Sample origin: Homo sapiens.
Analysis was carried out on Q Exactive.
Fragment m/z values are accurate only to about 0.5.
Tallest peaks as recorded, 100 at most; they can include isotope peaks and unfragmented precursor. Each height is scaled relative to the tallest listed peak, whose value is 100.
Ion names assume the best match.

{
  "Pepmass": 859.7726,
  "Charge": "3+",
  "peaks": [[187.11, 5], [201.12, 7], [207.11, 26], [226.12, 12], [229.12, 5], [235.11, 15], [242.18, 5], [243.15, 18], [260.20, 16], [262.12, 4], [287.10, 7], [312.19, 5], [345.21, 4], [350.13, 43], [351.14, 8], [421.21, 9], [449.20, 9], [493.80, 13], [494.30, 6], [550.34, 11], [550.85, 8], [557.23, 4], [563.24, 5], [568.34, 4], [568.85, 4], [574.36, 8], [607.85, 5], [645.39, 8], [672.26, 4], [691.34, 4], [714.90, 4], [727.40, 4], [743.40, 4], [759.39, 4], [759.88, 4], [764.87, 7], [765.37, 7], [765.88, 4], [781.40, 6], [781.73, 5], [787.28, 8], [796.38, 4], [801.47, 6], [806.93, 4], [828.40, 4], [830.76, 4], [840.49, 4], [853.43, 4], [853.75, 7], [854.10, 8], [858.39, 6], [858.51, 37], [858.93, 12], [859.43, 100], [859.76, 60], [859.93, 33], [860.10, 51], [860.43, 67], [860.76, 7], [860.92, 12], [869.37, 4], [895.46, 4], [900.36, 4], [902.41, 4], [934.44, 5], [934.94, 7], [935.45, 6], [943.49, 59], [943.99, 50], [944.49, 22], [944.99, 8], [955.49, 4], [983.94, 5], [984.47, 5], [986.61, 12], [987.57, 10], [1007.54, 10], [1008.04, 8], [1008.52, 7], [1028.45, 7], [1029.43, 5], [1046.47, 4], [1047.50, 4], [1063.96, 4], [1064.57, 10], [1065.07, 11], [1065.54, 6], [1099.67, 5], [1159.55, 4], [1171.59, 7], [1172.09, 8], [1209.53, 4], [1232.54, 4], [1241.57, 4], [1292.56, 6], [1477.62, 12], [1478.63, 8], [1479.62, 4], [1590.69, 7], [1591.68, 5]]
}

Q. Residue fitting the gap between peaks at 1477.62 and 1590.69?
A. A difference of 113.07 is observed; it matches leucine or isoleucine (L/I), residue mass 113.08.

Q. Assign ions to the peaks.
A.
ion	m/z
y2 +LK	260.20
y3^2 +L	187.11
y6^2 +KST	345.21
y13	1477.62
y14 +I	1590.69
y21^2	1232.54
b6^2	350.13
b8^2 +KC(+57.02)	494.30
b9^2 +I	550.85
y2-18	242.18
b12-18^2	691.34
b2-18 or y2-17	243.15
parent-18^3	854.10
y13 iso1	1478.63
y14 iso1	1591.68

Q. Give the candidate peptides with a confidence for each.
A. IFS(+79.97)ALSKC(+57.02)IDAIDNM(+15.99)LKSTLLK (85%); IFSALS(+79.97)KC(+57.02)IDAIDNM(+15.99)LKSTLLK (10%)
The peaks do not settle the modification site.

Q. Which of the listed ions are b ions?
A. b6, b8 and b9.

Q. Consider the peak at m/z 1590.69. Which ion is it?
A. The signal at m/z 1590.69 is annotated y14: the last 14 residues (IDAIDNMLKSTLLK), charge 1+.